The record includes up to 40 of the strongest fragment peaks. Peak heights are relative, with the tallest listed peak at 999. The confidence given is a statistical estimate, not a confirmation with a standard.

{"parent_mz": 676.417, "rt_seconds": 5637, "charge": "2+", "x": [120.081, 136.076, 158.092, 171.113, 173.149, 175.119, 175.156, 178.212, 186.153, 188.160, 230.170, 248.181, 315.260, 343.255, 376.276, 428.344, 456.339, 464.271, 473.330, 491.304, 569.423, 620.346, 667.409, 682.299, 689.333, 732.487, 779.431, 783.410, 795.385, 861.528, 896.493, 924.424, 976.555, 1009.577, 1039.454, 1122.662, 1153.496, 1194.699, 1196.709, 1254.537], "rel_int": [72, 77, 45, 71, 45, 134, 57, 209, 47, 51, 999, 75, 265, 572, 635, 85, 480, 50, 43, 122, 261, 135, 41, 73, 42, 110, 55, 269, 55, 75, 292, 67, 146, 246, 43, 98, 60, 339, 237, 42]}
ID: (+229.16)-LLIYEN(+0.98)K(+229.16) [high]
Monoisotopic mass: 1350.8164 Da
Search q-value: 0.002
Source protein: Ig lambda variable (A0A291NHA6)
Protein positions: 66-72
Measured neutral mass: 1350.819 Da
Order not fixed by the main ion series: none
Peaks accounted for: 376.276 = y1; 491.304 = y2; 620.346 = y3; 783.410 = y4; 896.493 = y5; 1009.577 = y6; 343.255 = b1; 456.339 = b2; 569.423 = b3; 732.487 = b4; 861.528 = b5; 976.555 = b6; 315.260 = a1; 428.344 = a2; 667.409 = prec-H2O^2; 136.076 = imm(Y); 230.170 = whole tag

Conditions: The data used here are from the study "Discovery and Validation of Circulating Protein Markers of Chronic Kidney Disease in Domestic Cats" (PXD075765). Material from Felis catus was analysed. Digestion enzyme: trypsin. Acquired on Orbitrap Fusion Lumos.